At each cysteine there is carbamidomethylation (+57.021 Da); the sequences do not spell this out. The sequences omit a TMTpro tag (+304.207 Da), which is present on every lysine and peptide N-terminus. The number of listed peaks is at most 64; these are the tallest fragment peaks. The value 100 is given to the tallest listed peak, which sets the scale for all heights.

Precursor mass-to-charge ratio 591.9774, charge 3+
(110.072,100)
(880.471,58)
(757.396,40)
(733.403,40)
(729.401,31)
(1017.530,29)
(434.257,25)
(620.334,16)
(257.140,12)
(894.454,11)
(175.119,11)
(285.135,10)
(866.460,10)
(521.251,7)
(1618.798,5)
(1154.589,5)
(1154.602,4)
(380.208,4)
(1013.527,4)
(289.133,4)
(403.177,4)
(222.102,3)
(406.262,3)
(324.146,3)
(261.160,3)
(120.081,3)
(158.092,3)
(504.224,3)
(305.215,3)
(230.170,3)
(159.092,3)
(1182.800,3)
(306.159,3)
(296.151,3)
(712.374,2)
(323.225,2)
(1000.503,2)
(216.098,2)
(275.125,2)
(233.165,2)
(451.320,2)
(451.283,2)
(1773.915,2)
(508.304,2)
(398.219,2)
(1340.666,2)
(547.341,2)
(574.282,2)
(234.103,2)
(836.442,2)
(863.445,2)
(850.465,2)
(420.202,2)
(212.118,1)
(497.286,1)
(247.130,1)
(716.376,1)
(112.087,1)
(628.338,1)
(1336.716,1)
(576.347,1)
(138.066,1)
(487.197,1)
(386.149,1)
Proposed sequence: EWHHFLVTNMR
Est. probability: 99%
Chemical formula: C75[13C]7H121N21[15N]2O19S
Precursor mass error: -0.1 ppm
Backbone bonds with an ion: 10 of 10
Species: Python bivittatus
What each peak is: 110.072 (imm H) | 112.087 (imm R-NH3) | 120.081 (imm F) | 158.092 (y1-NH3) | 159.092 (imm W) | 175.119 (y1) | 216.098 (internal-TN) | 233.165 (internal-FL-CO) | 247.130 (internal-HH-CO) | 257.140 (internal-HF-CO) | 261.160 (internal-FL) | 275.125 (internal-HH) | 285.135 (internal-HF) | 289.133 (y2-NH3) | 296.151 (internal-WH-CO) | 305.215 (intact tag) | 306.159 (y2) | 324.146 (internal-WH) | 398.219 (internal-HFL) | 403.177 (y3-NH3) | 406.262 (a1) | 420.202 (y3) | 434.257 (b1) | 497.286 (internal-HFLV) | 504.224 (y4-NH3) | 521.251 (y4) | 620.334 (b2) | 716.376 (y6-NH3) | 729.401 (a3) | 733.403 (y6) | 757.396 (b3) | 863.445 (y7-NH3) | 866.460 (a4) | 880.471 (y7) | 894.454 (b4) | 1000.503 (y8-NH3) | 1017.530 (y8) | 1154.589 (y9) | 1154.602 (b6) | 1336.716 (b8-H2O) | 1340.666 (y10) | 1773.915 (parent)

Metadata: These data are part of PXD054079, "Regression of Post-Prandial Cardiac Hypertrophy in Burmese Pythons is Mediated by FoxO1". Sample species: Python bivittatus. Sample details: material: heart ventricle tissue; mixed: pooled feeding timepoints (TMT multiplex). The digesting enzyme was trypsin. Data acquired on Q Exactive HF-X. The peak lists were processed by MaxQuant, which moves fragments of known charge to their 1+ m/z.